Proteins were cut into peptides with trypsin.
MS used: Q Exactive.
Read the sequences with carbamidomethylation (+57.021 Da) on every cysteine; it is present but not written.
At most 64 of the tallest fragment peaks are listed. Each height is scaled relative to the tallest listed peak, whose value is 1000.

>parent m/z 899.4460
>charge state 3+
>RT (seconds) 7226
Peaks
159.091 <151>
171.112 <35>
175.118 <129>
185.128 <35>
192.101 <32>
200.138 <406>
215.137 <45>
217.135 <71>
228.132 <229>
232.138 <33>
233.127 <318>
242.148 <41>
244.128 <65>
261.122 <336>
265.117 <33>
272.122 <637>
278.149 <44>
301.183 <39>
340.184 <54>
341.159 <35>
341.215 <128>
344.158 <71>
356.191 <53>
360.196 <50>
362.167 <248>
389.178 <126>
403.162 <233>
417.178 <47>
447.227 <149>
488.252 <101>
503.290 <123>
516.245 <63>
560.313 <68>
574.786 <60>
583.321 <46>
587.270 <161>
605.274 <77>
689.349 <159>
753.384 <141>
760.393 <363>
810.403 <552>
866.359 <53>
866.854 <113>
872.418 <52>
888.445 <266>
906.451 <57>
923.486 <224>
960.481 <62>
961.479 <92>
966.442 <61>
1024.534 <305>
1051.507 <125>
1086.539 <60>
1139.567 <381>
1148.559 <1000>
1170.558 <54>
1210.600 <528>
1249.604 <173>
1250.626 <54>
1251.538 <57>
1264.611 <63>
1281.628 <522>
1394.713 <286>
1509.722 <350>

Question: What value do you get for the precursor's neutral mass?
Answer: (m/z − 1.00728) × 3 = 2695.316 Da.

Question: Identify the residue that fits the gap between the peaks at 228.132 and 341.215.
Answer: The residue mass of leucine or isoleucine (L/I) is 113.084, which matches the gap of 113.083.

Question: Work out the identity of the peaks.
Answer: 175.12 y1 | 232.14 y2 | 360.20 y3 | 447.23 y4 | 560.31 y5 | 689.35 y6 | 760.39 y7 | 888.45 y8 | 1051.51 y9 | 1148.56 y10 | 574.79 y10++ | 1249.60 y11 | 1509.72 y13 | 228.13 b2 | 341.22 b3 | 583.32 b5 | 1170.56 b10-NH3 | 200.14 a2 | 341.16 int. PGW | 344.16 int. YTP-H2O | 356.19 int. IQN | 362.17 int. YTP | 389.18 int. PYQ | 159.09 W immonium

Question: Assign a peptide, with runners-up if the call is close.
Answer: NIIQNPGWYTPYTPYQAEISQGR (prob. 90%)

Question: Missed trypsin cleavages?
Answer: No, none.

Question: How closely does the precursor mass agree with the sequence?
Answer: The m/z should be 899.4416 in theory, so the error is +4.9 ppm.

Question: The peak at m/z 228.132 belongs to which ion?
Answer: For m/z 228.132, the assignment is b2: the first 2 residues (NI), charge 1+.